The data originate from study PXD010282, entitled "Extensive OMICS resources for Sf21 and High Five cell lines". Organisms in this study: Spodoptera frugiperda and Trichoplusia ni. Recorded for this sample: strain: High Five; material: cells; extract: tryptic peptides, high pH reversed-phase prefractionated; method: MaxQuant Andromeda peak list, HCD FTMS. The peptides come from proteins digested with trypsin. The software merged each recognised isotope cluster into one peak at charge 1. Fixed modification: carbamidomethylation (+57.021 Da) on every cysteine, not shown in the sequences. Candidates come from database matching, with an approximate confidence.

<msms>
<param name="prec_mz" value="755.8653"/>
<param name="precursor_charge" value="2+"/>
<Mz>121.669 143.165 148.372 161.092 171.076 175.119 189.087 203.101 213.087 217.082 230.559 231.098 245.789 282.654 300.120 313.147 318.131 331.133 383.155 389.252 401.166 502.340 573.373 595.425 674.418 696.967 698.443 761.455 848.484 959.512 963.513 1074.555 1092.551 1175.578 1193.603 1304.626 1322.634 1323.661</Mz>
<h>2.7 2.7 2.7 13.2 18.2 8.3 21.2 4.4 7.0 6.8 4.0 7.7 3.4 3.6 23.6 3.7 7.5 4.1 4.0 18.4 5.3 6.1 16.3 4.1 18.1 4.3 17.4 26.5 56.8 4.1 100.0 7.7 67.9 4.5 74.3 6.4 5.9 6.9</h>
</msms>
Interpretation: TSETEDSSTALTLR [confident]
Mods: none | Molecular formula: C60H103N17O28 | Error: +0.1 ppm | Intensity explained: 89% | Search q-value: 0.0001
Fragment assignments: y1 175.12 | y3 389.25 | y4 502.34 | y5 573.37 | y6 674.42 | y7 761.46 | y8 848.48 | y9 963.51 | y10 1092.55 | y11 1193.60 | y12 1322.63 | b2 189.09 | b3 318.13 | y10-18 1074.56 | y11-18 1175.58 | y12-18 1304.63 | b2-18 171.08 | b3-18 300.12 | b4-18 401.17 | a2 161.09 | int. ET-28 203.10 | int. ET-18 213.09 | int. SE 217.08 | int. ET 231.10